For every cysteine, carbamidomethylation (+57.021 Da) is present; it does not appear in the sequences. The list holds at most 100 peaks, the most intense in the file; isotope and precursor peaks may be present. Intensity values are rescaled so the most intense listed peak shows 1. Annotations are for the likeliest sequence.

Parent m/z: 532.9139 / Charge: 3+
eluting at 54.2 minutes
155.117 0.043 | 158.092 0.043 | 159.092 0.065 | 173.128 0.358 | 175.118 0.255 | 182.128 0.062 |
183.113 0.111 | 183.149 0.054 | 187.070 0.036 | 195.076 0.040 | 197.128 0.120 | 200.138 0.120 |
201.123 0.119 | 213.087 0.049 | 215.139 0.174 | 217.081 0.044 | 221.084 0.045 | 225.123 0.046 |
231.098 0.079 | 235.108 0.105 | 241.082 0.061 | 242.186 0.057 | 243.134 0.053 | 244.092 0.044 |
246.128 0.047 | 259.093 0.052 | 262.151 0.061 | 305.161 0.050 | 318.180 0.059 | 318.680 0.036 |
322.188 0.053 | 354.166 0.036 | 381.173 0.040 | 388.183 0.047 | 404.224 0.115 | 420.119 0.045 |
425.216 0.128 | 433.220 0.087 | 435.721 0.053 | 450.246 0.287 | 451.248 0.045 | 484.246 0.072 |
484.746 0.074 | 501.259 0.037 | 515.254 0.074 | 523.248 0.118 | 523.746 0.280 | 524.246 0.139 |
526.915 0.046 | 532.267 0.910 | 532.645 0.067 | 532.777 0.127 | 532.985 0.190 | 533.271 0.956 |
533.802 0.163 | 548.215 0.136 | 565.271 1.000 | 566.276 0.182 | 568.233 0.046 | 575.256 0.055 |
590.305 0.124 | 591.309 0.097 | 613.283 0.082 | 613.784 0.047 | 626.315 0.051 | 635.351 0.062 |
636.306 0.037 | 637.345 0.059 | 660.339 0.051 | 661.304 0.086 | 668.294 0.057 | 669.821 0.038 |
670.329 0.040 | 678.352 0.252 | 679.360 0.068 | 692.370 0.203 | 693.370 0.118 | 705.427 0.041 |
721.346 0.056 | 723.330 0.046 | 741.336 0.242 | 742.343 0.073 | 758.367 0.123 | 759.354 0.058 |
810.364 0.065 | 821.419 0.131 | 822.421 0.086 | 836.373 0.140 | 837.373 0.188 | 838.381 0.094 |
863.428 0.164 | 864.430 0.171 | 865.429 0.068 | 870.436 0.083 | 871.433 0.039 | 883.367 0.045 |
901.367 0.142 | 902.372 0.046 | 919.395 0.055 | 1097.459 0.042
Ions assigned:
158.092	y1-17
175.118	y1
231.098	a2
241.082	b2-18
259.093	b2
305.161	y2-17
322.188	y2
354.166	b3-18
388.183	int KGSD
420.119	int GSDC
433.220	y3-17
450.246	y3
451.248	y3 iso1
526.915	parent-18^3+
565.271	y4
566.276	y4 iso1
613.283	y10^2+
613.784	y10^2+ iso1
626.315	b6-18
660.339	y5-18
661.304	y11-17^2+
669.821	y11^2+
678.352	y5
679.360	y5 iso1
741.336	b7-18
742.343	b7-18 iso1
759.354	b7
901.367	b8-18
902.372	b8-18 iso1
919.395	b8
1097.459	y9
Sequences that fit: {"EEIKGSDCIDQFR": "99%"}
PTMs: only the fixed ones
Chemical formula: C66H105N19O25S
Precursor error: -3.2 ppm
Share of listed intensity explained: 31%
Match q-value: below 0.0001
Measured neutral mass: 1595.720 Da
Residues the ladder does not order: G5-D7

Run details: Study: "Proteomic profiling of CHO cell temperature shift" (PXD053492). The sample originates from Cricetulus griseus. The sample: strain: CHO-K1 (monoclonal antibody producing); material: cells; medium: SFM-II; treatment: temperature shift to 31 °C. Proteolysis was carried out with trypsin. Measured on Orbitrap Eclipse (HCD).